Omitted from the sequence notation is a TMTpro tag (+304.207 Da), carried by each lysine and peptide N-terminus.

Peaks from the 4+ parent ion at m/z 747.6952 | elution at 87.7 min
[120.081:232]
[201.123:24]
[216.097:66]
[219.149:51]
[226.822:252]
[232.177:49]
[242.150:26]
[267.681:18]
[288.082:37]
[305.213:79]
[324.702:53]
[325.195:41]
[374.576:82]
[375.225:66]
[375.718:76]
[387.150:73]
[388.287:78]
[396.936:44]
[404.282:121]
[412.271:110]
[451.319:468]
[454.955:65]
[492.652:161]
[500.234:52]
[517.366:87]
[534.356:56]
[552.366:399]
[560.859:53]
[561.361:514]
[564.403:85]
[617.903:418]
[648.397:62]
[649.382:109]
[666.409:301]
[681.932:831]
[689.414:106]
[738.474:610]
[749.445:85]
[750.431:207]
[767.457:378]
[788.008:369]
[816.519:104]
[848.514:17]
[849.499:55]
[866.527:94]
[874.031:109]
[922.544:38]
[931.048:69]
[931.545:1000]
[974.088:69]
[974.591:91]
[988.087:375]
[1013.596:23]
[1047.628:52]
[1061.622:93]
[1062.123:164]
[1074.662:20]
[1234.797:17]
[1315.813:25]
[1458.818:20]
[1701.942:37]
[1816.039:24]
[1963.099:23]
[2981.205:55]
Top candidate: VLGDKIQLVGDDLFVTNTK
Probability correct: 0.99
Modified residues: only the fixed ones | Molecular formula: C117[13C]21H230N26[15N]6O39 | Calculated monoisotopic mass: 2986.7525 Da | Mass error: -0.3 ppm | Explained intensity: 84% | Backbone bonds with an ion: 17 of 18 | Observed mass: 2986.752 Da
Ion assignments:
[120.081:232] F immonium
[201.123:24] internal-VT
[216.097:66] internal-TN
[219.149:51] unassigned
[226.822:252] unassigned
[232.177:49] unassigned
[242.150:26] internal-IQ
[267.681:18] y2-H2O++
[288.082:37] internal-GDD
[305.213:79] whole tag
[324.702:53] y3-H2O++
[325.195:41] y3-NH3++
[374.576:82] unassigned
[375.225:66] y4-H2O++
[375.718:76] y4-NH3++
[387.150:73] internal-VGDD
[388.287:78] unassigned
[396.936:44] unassigned
[404.282:121] b1+
[412.271:110] unassigned
[451.319:468] y1+
[454.955:65] unassigned
[492.652:161] unassigned
[500.234:52] unassigned
[517.366:87] b2+
[534.356:56] y2-H2O+
[552.366:399] y2+
[560.859:53] unassigned
[561.361:514] b5++
[564.403:85] unassigned
[617.903:418] b6++
[648.397:62] y3-H2O+
[649.382:109] y3-NH3+
[666.409:301] y3+
[681.932:831] b7++
[689.414:106] b4+
[738.474:610] b8++
[749.445:85] y4-H2O+
[750.431:207] y4-NH3+
[767.457:378] y4+
[788.008:369] b9++
[816.519:104] b10++
[848.514:17] y5-H2O+
[849.499:55] y5-NH3+
[866.527:94] y5+
[874.031:109] b11++
[922.544:38] b12-H2O++
[931.048:69] unassigned
[931.545:1000] b12++
[974.088:69] unassigned
[974.591:91] unassigned
[988.087:375] b13++
[1013.596:23] y6+
[1047.628:52] unassigned
[1061.622:93] b14++
[1062.123:164] b14++ 13C
[1074.662:20] unassigned
[1234.797:17] b6+
[1315.813:25] unassigned
[1458.818:20] unassigned
[1701.942:37] unassigned
[1816.039:24] unassigned
[1963.099:23] unassigned
[2981.205:55] unassigned

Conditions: The enzyme used for digestion was trypsin. Note that the instrument was Orbitrap Fusion Lumos.